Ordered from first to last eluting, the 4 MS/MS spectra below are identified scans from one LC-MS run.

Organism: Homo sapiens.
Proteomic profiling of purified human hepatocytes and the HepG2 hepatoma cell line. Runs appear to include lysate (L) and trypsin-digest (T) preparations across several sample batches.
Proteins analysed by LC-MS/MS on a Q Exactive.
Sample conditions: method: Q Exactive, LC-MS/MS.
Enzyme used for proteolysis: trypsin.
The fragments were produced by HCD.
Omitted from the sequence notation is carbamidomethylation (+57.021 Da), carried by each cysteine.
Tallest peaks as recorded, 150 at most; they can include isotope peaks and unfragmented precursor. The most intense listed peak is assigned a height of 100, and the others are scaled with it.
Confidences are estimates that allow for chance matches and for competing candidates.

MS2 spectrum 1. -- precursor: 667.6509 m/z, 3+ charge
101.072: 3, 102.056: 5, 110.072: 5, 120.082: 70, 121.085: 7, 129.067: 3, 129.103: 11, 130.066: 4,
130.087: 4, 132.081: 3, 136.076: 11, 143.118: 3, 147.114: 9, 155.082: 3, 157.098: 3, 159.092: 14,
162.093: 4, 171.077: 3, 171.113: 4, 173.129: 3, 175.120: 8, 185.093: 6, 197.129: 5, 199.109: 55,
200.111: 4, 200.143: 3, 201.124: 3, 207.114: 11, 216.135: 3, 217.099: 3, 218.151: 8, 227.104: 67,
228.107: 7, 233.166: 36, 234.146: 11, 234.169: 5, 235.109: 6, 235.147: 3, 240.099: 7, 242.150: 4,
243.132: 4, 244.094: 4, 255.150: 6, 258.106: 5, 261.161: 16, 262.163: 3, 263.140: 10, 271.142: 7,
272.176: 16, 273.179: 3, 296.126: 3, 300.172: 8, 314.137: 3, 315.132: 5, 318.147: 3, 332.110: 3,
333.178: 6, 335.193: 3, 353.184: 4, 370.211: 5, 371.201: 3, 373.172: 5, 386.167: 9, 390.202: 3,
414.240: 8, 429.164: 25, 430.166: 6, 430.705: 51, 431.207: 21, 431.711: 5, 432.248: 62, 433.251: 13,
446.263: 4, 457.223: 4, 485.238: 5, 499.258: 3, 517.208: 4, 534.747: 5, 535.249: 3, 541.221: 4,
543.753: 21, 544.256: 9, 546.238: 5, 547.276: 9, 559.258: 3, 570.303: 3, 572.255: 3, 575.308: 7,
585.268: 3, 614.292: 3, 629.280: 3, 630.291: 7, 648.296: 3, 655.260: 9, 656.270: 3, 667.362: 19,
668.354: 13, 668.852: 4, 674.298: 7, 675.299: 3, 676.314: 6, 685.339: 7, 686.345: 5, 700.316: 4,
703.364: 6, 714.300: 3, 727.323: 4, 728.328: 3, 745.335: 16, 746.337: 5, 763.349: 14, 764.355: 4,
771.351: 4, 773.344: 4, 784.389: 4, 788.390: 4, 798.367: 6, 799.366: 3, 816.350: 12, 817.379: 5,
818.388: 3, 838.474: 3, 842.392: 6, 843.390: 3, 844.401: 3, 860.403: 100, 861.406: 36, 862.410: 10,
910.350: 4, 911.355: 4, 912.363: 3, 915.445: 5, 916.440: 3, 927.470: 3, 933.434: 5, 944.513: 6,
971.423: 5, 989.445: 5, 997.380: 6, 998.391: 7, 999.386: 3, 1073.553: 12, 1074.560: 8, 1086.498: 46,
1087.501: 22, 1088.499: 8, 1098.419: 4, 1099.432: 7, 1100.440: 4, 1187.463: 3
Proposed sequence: WLMDGAAAVPEPSEDPTSK
Confidence: very strong, 99%
Lower-ranked matches: none
Chemical formula: C87H133N21O31S
Intensity explained: 62%
Species: Homo sapiens
Order taken from the database: W1-L2, M3-D4, G5-A6, A8-V9
Peak annotations: 101.072 is internal-GA-CO, 102.056 is imm. E, 129.067 is internal-GA, 129.103 is y1-H2O, 130.087 is y1-NH3, 143.118 is internal-AV-CO, 147.114 is y1, 157.098 is internal-PS-CO, 159.092 is imm. W, 171.113 is internal-AV, 185.093 is internal-PS, 197.129 is internal-VP, 199.109 is internal-PT, 200.111 is internal-PT M+1, 216.135 is y2-H2O, 227.104 is internal-PE, 228.107 is internal-PE M+1, 234.146 is y2, 235.147 is y2 M+1, 242.150 is internal-AAV, 244.094 is internal-DGA, 271.142 is internal-GAAA, 272.176 is a2, 273.179 is a2 M+1, 296.126 is internal-EPS-H2O, 300.172 is b2, 314.137 is internal-EPS, 315.132 is internal-DGAA, 332.110 is internal-SED, 335.193 is y3, 373.172 is y7-H2O^2, 414.240 is y4-H2O, 429.164 is internal-PSED, 430.166 is internal-PSED M+1, 430.705 is y8^2, 431.207 is y8^2 M+1, 431.711 is y8^2 M+2, 432.248 is y4, 433.251 is y4 M+1, 534.747 is y10-H2O^2, 535.249 is y10-H2O^2 M+1, 543.753 is y10^2, 544.256 is y10^2 M+1, 546.238 is b4, 547.276 is y5, 655.260 is internal-PEPSED, 674.298 is b6, 675.299 is b6 M+1, 676.314 is y6, 727.323 is b7-H2O, 728.328 is b7-H2O M+1, 745.335 is b7, 746.337 is b7 M+1, 763.349 is y7, 764.355 is y7 M+1, 798.367 is b8-H2O, 799.366 is b8-H2O M+1, 842.392 is y8-H2O, 843.390 is y8-H2O M+1, 844.401 is y8-H2O M+2, 860.403 is y8, 861.406 is y8 M+1, 862.410 is y8 M+2, 915.445 is b9, 989.445 is y9, 1086.498 is y10, 1087.501 is y10 M+1, 1088.499 is y10 M+2

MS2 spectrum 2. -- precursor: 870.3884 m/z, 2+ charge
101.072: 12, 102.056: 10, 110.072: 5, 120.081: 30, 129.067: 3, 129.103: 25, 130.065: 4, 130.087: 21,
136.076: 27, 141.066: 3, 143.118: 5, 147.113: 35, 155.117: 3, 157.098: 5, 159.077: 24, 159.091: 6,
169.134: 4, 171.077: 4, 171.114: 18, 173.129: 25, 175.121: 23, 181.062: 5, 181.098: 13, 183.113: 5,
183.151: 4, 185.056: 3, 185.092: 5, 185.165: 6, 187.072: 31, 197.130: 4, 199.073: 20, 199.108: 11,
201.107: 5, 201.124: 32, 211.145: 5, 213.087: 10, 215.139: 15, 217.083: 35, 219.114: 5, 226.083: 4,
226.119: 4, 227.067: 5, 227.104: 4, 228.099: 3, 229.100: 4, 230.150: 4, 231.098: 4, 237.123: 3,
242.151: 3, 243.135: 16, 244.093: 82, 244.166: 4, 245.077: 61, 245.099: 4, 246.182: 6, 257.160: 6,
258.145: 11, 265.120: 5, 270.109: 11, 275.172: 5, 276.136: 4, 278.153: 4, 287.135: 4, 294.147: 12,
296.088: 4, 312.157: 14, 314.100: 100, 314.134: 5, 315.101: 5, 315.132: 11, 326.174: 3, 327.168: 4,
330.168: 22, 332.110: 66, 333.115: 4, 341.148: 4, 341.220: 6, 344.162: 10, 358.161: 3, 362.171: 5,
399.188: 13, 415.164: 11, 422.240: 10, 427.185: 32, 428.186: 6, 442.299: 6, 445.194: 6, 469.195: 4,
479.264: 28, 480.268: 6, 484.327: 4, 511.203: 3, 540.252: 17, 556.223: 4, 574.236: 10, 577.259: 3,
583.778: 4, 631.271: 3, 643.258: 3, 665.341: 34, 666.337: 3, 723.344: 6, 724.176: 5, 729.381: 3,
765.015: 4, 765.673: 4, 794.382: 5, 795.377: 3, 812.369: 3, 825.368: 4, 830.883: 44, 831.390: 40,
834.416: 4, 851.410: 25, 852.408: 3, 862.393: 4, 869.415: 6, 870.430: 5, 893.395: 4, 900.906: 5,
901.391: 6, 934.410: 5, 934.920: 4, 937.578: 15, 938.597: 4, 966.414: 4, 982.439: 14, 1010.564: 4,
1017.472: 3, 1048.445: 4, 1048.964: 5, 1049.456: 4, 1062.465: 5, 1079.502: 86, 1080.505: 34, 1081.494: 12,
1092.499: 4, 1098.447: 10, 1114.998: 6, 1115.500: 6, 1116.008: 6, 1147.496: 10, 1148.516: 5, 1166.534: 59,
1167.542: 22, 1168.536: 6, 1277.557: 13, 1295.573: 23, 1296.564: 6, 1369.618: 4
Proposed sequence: N[Deamidated]ESLESPMGEWGFQK
Confidence: very strong, 99%
Lower-ranked matches: none
Chemical formula: C76H110N18O27S
Intensity explained: 61%
Species: Homo sapiens
Order taken from the database: N1-E2
Peak annotations: 101.072 is imm. Q, 102.056 is imm. E, 120.081 is imm. F, 129.103 is y1-H2O, 130.087 is y1-NH3, 147.113 is y1, 157.098 is internal-SP-CO, 159.077 is internal-GE-CO, 159.091 is imm. W, 173.129 is internal-SL-CO, 183.113 is internal-SL-H2O, 185.092 is internal-SP, 187.072 is internal-GE, 201.107 is internal-PM-CO, 201.124 is internal-SL, 215.139 is internal-LE-CO, 217.083 is a2, 227.067 is b2-H2O, 229.100 is internal-PM, 243.135 is internal-LE, 245.077 is b2, 257.160 is y2-H2O, 258.145 is y2-NH3, 275.172 is y2, 276.136 is internal-FQ, 312.157 is internal-ESL-H2O, 314.100 is b3-H2O, 314.134 is internal-ESP, 315.101 is b3-H2O M+1, 330.168 is internal-ESL, 332.110 is b3, 333.115 is b3 M+1, 415.164 is internal-PMGE, 422.240 is y3, 427.185 is b4-H2O, 428.186 is b4-H2O M+1, 445.194 is b4, 479.264 is y4, 480.268 is y4 M+1, 540.252 is y9^2, 556.223 is b5-H2O, 574.236 is b5, 643.258 is b6-H2O, 665.341 is y5, 794.382 is y6, 851.410 is y7, 852.408 is y7 M+1, 982.439 is y8, 1062.465 is y9-NH3, 1079.502 is y9, 1080.505 is y9 M+1, 1148.516 is y10-H2O, 1166.534 is y10, 1167.542 is y10 M+1, 1168.536 is y10 M+2, 1277.557 is y11-H2O, 1295.573 is y11

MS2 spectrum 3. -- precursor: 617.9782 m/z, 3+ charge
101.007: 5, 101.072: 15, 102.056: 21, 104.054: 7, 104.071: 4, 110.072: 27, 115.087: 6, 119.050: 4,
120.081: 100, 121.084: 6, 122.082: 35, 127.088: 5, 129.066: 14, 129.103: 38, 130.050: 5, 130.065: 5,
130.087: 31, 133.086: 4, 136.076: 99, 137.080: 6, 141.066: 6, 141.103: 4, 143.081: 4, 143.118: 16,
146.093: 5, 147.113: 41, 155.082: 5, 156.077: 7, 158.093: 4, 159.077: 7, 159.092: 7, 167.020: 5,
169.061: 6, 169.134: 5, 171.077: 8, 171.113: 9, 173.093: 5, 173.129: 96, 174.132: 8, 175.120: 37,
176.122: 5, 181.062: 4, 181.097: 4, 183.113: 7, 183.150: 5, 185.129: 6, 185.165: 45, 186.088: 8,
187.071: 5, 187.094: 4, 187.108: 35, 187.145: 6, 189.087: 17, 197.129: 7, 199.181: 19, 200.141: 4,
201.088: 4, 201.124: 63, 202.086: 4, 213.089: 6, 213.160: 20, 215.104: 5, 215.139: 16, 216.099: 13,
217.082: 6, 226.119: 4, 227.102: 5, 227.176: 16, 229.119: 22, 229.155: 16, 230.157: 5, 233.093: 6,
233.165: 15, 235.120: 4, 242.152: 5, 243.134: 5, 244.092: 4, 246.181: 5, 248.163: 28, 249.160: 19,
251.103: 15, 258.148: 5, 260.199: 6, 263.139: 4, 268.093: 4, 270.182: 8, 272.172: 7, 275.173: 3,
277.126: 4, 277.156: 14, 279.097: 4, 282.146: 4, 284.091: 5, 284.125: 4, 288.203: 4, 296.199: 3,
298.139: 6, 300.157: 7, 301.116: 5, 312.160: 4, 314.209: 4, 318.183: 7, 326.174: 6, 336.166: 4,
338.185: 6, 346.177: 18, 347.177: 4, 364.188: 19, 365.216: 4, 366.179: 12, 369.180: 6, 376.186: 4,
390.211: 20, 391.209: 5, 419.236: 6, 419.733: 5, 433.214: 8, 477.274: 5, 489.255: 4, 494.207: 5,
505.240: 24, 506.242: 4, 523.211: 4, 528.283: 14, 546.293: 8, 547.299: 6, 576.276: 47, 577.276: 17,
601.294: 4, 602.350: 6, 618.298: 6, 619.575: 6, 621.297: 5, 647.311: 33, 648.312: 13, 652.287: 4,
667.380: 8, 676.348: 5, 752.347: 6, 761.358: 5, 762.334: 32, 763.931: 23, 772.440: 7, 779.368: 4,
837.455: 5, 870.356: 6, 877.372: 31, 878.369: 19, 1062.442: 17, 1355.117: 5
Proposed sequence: SIYSLILGQDN[Deamidated]AADQSR
Confidence: very strong, 99%
Lower-ranked matches: none
Chemical formula: C78H126N22O30
Intensity explained: 37%
Species: Homo sapiens
Order taken from the database: S1-I2, S4-L7, G8-Q9, Q15-S16
Peak annotations: 101.072 is imm. Q, 136.076 is imm. Y, 137.080 is imm. Y M+1, 158.093 is y1-NH3, 173.129 is a2, 174.132 is a2 M+1, 175.120 is y1, 176.122 is y1 M+1, 183.113 is b2-H2O, 201.124 is b2, 296.199 is internal-SLI-H2O, 301.116 is internal-GQD, 314.209 is internal-SLI, 346.177 is b3-H2O, 347.177 is b3-H2O M+1, 364.188 is b3, 390.211 is y3, 433.214 is b4-H2O, 477.274 is internal-IYSL, 494.207 is y9-H2O^2, 505.240 is y4, 506.242 is y4 M+1, 523.211 is y10-NH3^2, 546.293 is b5-H2O, 576.276 is y5, 577.276 is y5 M+1, 647.311 is y6, 648.312 is y6 M+1, 762.334 is y7, 877.372 is y8, 878.369 is y8 M+1, 1062.442 is y10

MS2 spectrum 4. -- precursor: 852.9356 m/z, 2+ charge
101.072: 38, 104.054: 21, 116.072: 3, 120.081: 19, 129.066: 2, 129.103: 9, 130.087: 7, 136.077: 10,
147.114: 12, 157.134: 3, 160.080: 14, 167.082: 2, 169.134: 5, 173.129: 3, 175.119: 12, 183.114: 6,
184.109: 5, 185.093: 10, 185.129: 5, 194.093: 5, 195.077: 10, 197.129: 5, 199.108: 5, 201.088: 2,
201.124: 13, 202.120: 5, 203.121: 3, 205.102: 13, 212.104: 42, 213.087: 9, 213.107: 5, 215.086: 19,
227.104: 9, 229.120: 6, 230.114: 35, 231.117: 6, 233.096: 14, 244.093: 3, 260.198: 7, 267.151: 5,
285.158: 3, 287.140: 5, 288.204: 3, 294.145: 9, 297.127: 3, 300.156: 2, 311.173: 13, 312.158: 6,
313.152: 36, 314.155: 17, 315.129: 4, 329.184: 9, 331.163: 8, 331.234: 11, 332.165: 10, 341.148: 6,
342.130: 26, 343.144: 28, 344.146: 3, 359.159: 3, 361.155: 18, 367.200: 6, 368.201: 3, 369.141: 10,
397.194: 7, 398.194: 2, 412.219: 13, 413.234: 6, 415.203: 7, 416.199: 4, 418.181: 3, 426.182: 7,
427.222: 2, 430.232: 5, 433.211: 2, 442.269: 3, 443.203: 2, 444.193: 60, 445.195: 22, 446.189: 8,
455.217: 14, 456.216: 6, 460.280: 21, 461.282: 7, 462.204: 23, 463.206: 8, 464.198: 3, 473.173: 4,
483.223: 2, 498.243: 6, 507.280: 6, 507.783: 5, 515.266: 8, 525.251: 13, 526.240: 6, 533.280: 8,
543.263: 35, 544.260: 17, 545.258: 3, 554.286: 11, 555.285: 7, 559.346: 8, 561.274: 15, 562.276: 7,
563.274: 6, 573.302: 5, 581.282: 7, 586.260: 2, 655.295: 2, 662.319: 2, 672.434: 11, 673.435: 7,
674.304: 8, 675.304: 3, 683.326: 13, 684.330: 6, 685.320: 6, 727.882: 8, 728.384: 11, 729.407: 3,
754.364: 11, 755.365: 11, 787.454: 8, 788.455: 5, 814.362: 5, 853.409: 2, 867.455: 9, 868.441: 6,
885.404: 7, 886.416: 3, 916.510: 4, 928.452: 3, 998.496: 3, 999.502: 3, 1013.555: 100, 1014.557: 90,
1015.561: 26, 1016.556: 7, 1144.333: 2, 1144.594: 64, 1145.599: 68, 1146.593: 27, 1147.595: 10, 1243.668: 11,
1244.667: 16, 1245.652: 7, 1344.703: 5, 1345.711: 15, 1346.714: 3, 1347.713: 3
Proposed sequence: MTQTVMPEDLVEALK
Confidence: very strong, 99%
Lower-ranked matches: none
Chemical formula: C73H125N17O25S2
Intensity explained: 75%
Species: Homo sapiens
Order taken from the database: M1-T2
Peak annotations: 101.072 is imm. Q, 104.054 is imm. M, 129.103 is y1-H2O, 130.087 is y1-NH3, 147.114 is y1, 157.134 is internal-AL-CO, 173.129 is internal-TV-CO, 183.114 is internal-TV-H2O, 185.129 is internal-AL, 199.108 is internal-PE-CO, 201.088 is internal-EA, 201.124 is internal-TV, 202.120 is internal-TQ-CO, 203.121 is internal-VM-CO, 205.102 is a2, 212.104 is internal-TQ-H2O, 213.107 is internal-TQ-H2O M+1, 215.086 is b2-H2O, 227.104 is internal-PE, 229.120 is internal-DL, 230.114 is internal-TQ, 231.117 is internal-VM, 233.096 is b2, 260.198 is y2, 300.156 is internal-VEA, 311.173 is internal-QTV-H2O, 313.152 is internal-TQT-H2O, 314.155 is internal-TVM-H2O, 329.184 is internal-QTV, 331.163 is internal-TQT, 331.234 is y3, 332.165 is internal-TVM, 342.130 is internal-PED, 343.144 is b3-H2O, 344.146 is b3-H2O M+1, 361.155 is b3, 430.232 is internal-TQTV, 442.269 is y4-H2O, 444.193 is b4-H2O, 445.195 is b4-H2O M+1, 455.217 is internal-PEDL, 456.216 is internal-PEDL M+1, 460.280 is y4, 461.282 is y4 M+1, 462.204 is b4, 463.206 is b4 M+1, 473.173 is internal-MPED, 507.280 is y9^2, 507.783 is y9^2 M+1, 533.280 is a5, 543.263 is b5-H2O, 554.286 is internal-PEDLV, 555.285 is internal-PEDLV M+1, 559.346 is y5, 561.274 is b5, 562.276 is b5 M+1, 672.434 is y6, 673.435 is y6 M+1, 674.304 is b6-H2O, 675.304 is b6-H2O M+1, 683.326 is internal-PEDLVE, 684.330 is internal-PEDLVE M+1, 727.882 is y13-H2O^2, 728.384 is y13-NH3^2, 787.454 is y7, 788.455 is y7 M+1, 916.510 is y8, 1013.555 is y9, 1014.557 is y9 M+1, 1015.561 is y9 M+2, 1016.556 is y9 M+3, 1144.594 is y10, 1145.599 is y10 M+1, 1146.593 is y10 M+2, 1147.595 is y10 M+3, 1243.668 is y11, 1244.667 is y11 M+1, 1344.703 is y12